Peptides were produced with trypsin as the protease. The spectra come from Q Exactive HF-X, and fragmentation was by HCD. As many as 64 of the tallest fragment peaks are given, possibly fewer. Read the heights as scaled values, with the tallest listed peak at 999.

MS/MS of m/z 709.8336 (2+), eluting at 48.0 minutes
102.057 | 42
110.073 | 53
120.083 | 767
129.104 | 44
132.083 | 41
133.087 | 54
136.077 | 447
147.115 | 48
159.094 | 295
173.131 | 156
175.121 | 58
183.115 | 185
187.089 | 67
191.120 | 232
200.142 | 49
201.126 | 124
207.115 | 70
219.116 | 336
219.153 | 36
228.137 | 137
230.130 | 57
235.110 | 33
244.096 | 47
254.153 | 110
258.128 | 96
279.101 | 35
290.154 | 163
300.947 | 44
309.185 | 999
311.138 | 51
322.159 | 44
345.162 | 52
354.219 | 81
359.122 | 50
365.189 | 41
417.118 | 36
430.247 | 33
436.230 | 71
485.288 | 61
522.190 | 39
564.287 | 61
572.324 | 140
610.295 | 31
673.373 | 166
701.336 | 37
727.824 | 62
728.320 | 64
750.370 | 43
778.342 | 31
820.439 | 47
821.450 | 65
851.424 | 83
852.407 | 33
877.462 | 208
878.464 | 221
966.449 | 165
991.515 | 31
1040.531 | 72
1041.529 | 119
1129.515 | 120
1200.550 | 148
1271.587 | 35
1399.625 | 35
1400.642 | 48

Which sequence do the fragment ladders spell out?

Precursor at m/z 709.8336 and 2+, hence neutral mass 1417.653 Da.

In the y series, reading runs from the C-terminus and begins at water plus a proton (19.018):
y1 147.115: +128.097 = K
y3 365.189: +218.074 = a gap (could be A + M(+15.99), or M + S, in either order)
y4 436.230: +71.041 = A
y5 564.287: +128.057 = Q
y6 750.370: +186.083 = W
y7 851.424: +101.054 = T
y8 966.449: +115.025 = D
y9 1129.515: +163.066 = Y
y10 1200.550: +71.035 = A
y11 1271.587: +71.037 = A
From: last y ion; to: whole peptide (MH+); difference: 147.07 = F

Stepping through the b ions from the N-terminus, beginning from a proton (1.007):
b2 219.116: +218.109 = a gap (could be A + F, in either order)
b3 290.154: +71.038 = A

Partial sequence: FAAYDTWQA[gap 218.074]K.

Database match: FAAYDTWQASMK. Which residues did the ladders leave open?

218.074 = SM (calculated 218.073)
The whole peptide comes to 1417.634 Da, against 1417.653 measured.

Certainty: very high
Fragment assignments:
147.12 y1
365.19 y3
436.23 y4
564.29 y5
750.37 y6
851.42 y7
966.45 y8
1129.52 y9
1200.55 y10
1271.59 y11
219.12 b2
290.15 b3
129.10 y1-H2O
191.12 a2
207.12 internal AY-CO
235.11 internal AY
279.10 internal YD
120.08 immonium F
136.08 immonium Y
159.09 immonium W